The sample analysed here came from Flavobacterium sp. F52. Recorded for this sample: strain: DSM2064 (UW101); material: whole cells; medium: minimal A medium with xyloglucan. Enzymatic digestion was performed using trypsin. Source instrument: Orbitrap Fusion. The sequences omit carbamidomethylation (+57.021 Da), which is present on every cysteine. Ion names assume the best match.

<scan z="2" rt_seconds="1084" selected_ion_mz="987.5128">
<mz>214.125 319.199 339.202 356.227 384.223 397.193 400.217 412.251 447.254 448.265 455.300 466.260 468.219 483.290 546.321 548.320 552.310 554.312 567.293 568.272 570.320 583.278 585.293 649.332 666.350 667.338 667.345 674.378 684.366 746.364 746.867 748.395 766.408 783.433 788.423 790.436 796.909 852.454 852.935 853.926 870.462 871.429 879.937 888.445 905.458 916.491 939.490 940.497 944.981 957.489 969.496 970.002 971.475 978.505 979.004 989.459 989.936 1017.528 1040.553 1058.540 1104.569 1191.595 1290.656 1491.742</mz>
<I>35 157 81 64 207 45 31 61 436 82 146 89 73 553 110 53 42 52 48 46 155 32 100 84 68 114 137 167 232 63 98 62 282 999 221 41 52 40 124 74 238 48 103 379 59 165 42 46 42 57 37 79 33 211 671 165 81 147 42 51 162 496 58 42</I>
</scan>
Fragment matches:
y3 +TAK 319.199
y4 +Q 447.254
y5 +V 546.321
y6 +Q 674.378
y7 +N 788.423
y8 +Q 916.491
y9 +T 1017.528
y10 +S 1104.569
y11 +S 1191.595
y12 +V 1290.656
y14 +SN 1491.742
y14 2+ 746.364
y16 2+ +NV 852.935
y17 2+ +A 888.445
b4 384.223
b5 +V 483.290
b6 +S 570.320
b7 +N 684.366
b8 +V 783.433
b9 +S 870.462
b10 +S 957.489
b11 +T 1058.540
y17-NH3 2+ 879.937
b5-NH3 466.260
b6-H2O 552.310
b7-H2O 666.350
b7-NH3 667.338
b8-NH3 766.408
b9-H2O 852.454
b10-H2O 939.490
b11-H2O 1040.553
a4 356.227
prec-H2O 2+ 978.505
prec-NH3 2+ 979.004
int VSNV 400.217
y14 2+ isotope 746.867
b10-H2O isotope 940.497
Leading candidate: VVANVSNVSSTQNQVQTAK, very high, 99%
Modifications: none; Molecular formula: C81H140N26O31; Calculated mass: 1973.0178 Da; Precursor error: -3.4 ppm; Intensity explained: 79%; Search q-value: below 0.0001